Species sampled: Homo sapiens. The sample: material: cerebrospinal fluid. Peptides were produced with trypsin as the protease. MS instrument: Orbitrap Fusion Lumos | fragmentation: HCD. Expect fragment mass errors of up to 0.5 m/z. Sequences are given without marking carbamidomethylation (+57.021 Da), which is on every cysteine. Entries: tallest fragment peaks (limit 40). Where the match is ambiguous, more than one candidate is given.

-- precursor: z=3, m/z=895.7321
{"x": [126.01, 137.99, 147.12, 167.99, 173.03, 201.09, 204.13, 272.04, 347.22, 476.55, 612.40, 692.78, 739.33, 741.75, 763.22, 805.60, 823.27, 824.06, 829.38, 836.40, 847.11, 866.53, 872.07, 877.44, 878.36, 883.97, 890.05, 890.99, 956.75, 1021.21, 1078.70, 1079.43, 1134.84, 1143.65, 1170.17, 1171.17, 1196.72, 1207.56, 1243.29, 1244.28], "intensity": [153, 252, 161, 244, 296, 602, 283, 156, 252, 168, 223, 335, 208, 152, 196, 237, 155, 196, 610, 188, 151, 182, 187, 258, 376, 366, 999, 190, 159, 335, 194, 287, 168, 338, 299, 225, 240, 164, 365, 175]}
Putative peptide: AEAEEN(deam)EKETAVSTEDDSHHKAEK
Probability correct: 70%
Alternative assignments: none of these (confidence 30%)
Neutral mass: 2684.174 Da
Explained peaks: y1 (147.12); a2 (173.03); b2 (201.09); b3 (272.04); y3 (347.22); y8^2 (476.55); y5 (612.40); y12^2 (692.78); y13^2 (741.75); y21^3 (805.60); y22^3 (829.38); y7 (836.40); b23^3 (847.11); p-H2O^3 (890.05); y17^2 (956.75); y18^2 (1021.21); y19^2 (1078.70); b21^2 (1170.17); b22-H2O^2 (1196.72); y21^2 (1207.56); y22^2 (1243.29)